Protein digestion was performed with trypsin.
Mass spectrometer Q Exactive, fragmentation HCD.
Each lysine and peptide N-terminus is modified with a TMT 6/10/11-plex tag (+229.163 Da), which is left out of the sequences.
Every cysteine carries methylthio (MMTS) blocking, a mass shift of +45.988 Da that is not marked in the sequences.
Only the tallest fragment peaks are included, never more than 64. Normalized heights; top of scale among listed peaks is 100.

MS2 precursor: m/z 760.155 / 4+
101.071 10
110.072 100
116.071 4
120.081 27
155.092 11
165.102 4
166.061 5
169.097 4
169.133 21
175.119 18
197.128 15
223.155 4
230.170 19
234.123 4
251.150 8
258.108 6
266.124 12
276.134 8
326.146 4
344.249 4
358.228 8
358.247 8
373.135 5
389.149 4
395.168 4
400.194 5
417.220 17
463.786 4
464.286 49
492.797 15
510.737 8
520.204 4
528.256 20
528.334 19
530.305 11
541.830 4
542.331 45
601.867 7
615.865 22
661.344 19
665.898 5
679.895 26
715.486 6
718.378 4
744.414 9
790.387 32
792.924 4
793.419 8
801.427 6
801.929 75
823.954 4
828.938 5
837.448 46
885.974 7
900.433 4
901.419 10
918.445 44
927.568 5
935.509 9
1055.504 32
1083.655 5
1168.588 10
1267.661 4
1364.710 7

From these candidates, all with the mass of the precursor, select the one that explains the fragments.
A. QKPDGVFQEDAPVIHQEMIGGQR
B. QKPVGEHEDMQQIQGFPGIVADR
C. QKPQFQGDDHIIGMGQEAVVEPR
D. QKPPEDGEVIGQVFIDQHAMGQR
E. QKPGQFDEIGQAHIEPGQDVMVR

Answer: A

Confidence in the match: 99%
Peak labels:
imm H 110.072
b10^2+ 801.929
b4^2+ 464.286
b11^2+ 837.448
b6^2+ 542.331
y8 918.445
y9 1055.504
y7 790.387
imm F 120.081
b8^2+ 679.895
b7^2+ 615.865
int. PV-CO 169.133
y9^2+ 528.256
y6 661.344
cleaved tag 230.170
y1 175.119
y4 417.220
int. PV 197.128
b5^2+ 492.797
int. HQ 266.124
y5 530.305
imm Q 101.071
y10 1168.588
y8-NH3 901.419
b9^2+ 744.414
b13^2+ 935.509
int. FQ 276.134
b10-NH3^2+ 793.419
b1 358.228
b2^2+ 358.247
int. IH 251.150
y12 1364.710
b12^2+ 885.974
int. QE 258.108
b2 715.486
y4-NH3 400.194
int. QED 373.135
b6 1083.655
b11-NH3^2+ 828.938
b4 927.568
int. QEM 389.149
y8-H2O 900.433
int. AP 169.097
int. HQE 395.168
int. IH-CO 223.155
int. FQED 520.204
b10-H2O^2+ 792.924
y11 1267.661
y13^2+ 718.378